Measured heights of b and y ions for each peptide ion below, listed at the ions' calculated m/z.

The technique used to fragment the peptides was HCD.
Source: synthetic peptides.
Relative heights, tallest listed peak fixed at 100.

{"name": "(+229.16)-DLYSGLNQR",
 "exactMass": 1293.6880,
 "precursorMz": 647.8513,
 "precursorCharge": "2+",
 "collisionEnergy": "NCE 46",
 "peaks": [[175.119, 51, "y1"], [303.178, 9, "y2"], [345.197, 100, "b1"], [417.220, 6, "y3"], [458.281, 47, "b2"], [530.305, 2, "y4"], [587.326, 6, "y5"], [621.345, 29, "b3"], [674.358, 7, "y6"], [708.377, 24, "b4"], [765.398, 35, "b5"], [837.421, 6, "y7"], [878.482, 3, "b6"], [950.505, 19, "y8"]]}

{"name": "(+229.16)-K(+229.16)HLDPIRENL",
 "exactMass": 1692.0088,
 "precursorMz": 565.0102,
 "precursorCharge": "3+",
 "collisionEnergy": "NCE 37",
 "peaks": [[132.102, 1, "y1"], [294.218, 6, "b1²⁺"], [362.747, 13, "b2²⁺"], [419.289, 9, "b3²⁺"], [476.803, 100, "b4²⁺"], [525.329, 5, "b5²⁺"], [531.289, 2, "y4"], [553.801, 1, "y9²⁺"], [581.871, 7, "b6²⁺"], [587.428, 3, "b1"], [741.425, 62, "y6"], [856.452, 6, "y7"], [969.536, 3, "y8"], [1106.595, 4, "y9"]]}

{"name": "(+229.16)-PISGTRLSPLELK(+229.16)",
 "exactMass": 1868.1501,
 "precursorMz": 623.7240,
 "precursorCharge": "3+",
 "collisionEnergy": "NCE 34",
 "peaks": [[376.276, 79, "y1"], [414.773, 38, "y5²⁺"], [421.258, 55, "b6²⁺"], [440.307, 24, "b2"], [458.289, 10, "y6²⁺"], [489.360, 83, "y2"], [521.316, 38, "b8²⁺"], [527.339, 14, "b3"], [584.361, 17, "b4"], [618.402, 100, "y3"], [626.385, 17, "b10²⁺"], [671.916, 14, "y10²⁺"], [690.906, 55, "b11²⁺"], [715.432, 41, "y11²⁺"], [731.486, 17, "y4"], [747.448, 28, "b12²⁺"], [771.974, 28, "y12²⁺"], [828.539, 66, "y5"], [915.571, 21, "y6"]]}

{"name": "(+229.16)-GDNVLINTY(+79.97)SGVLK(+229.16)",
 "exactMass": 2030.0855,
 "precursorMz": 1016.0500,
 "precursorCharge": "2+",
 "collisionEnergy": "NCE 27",
 "peaks": [[287.192, 8, "b1"], [376.276, 100, "y1"], [402.219, 89, "b2"], [489.360, 41, "y2"], [516.262, 17, "b3"], [588.428, 5, "y3"], [615.330, 68, "b4"], [645.450, 12, "y4"], [728.414, 68, "b5"], [732.482, 14, "y5"], [841.498, 94, "b6"], [955.541, 27, "b7"], [1056.589, 13, "b8"], [1076.559, 20, "y7"], [1190.602, 73, "y8"], [1299.618, 7, "b9"], [1303.686, 38, "y9"], [1416.770, 36, "y10"], [1515.839, 7, "y11"], [1542.740, 16, "b12"], [1629.881, 38, "y12"], [1655.824, 24, "b13"]]}

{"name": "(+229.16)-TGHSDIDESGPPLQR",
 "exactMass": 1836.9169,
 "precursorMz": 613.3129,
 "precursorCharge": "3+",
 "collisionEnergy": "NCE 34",
 "peaks": [[175.119, 5, "y1"], [257.161, 1, "y4²⁺"], [263.153, 12, "b3²⁺"], [303.178, 3, "y2"], [305.687, 15, "y5²⁺"], [306.669, 9, "b4²⁺"], [334.198, 1, "y6²⁺"], [364.182, 100, "b5²⁺"], [388.239, 5, "b2"], [416.262, 2, "y3"], [420.724, 12, "b6²⁺"], [478.238, 62, "b7²⁺"], [513.314, 13, "y4"], [525.298, 10, "b3"], [542.759, 19, "b8²⁺"], [586.275, 7, "b9²⁺"], [610.367, 21, "y5"], [612.330, 3, "b4"], [614.786, 5, "b10²⁺"], [663.312, 2, "b11²⁺"], [667.389, 23, "y6"], [727.357, 10, "b5"], [754.421, 24, "y7"], [840.441, 2, "b6"], [883.463, 11, "y8"], [955.468, 3, "b7"], [998.490, 15, "y9"], [1111.574, 3, "y10"], [1226.601, 1, "y11"], [1228.564, 1, "b10"]]}

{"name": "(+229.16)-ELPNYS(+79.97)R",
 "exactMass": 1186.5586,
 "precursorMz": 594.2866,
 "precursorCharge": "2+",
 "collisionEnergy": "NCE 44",
 "peaks": [[175.119, 51, "y1"], [359.213, 100, "b1"], [472.297, 79, "b2"], [569.350, 5, "b3"], [683.393, 24, "b4"]]}